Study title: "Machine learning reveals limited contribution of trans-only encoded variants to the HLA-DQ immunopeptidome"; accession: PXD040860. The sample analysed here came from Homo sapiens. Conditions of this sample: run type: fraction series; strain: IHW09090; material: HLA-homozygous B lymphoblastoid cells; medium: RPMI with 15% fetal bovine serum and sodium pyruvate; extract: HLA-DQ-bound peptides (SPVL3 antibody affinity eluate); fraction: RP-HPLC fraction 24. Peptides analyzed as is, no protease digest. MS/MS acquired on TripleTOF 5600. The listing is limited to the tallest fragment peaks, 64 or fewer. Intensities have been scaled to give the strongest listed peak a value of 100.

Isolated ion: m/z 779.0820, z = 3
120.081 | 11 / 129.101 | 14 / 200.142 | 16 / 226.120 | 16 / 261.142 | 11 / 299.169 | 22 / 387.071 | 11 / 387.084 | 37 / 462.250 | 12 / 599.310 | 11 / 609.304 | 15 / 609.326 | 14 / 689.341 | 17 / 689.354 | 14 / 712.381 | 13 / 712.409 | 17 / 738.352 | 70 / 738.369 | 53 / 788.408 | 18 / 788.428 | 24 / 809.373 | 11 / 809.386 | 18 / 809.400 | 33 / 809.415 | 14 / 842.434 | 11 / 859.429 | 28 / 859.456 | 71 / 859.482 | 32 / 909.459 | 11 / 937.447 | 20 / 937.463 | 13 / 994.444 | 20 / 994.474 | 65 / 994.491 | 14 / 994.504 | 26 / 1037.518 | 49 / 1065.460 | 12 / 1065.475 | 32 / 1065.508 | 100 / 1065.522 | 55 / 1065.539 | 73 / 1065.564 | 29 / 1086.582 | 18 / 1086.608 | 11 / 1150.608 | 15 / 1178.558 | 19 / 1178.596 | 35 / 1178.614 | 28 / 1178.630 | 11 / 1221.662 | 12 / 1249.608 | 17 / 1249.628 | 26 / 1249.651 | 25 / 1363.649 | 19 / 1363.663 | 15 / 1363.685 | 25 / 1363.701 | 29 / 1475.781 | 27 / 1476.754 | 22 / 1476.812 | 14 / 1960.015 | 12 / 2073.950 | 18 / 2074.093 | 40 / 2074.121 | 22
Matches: {"RFASFEAQGALANIAVDKANLE": 0.99}
Mods: none
Elemental formula: C103H163N29O33
Calculated mass: 2334.1968 Da
Bonds covered: 14 of 21
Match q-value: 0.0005
From protein: HLA class II histocompatibility antigen, DR alpha chain (HLA-DRA, P01903)
Location: 75-96
Neutral mass: 2334.224 Da
Matched peaks:
mz,ion
120.081,Imm-F
261.142,y2
299.169,LAN internal
462.250,b4
609.304,b5
689.341,y6
738.352,b6
788.408,y7
809.400,b7
842.434,y8-NH3
859.456,y8
909.459,a8
937.447,b8
994.474,b9
1037.518,a10
1065.508,b10
1086.582,y10
1178.596,b11
1249.628,b12
1363.685,b13
1476.754,b14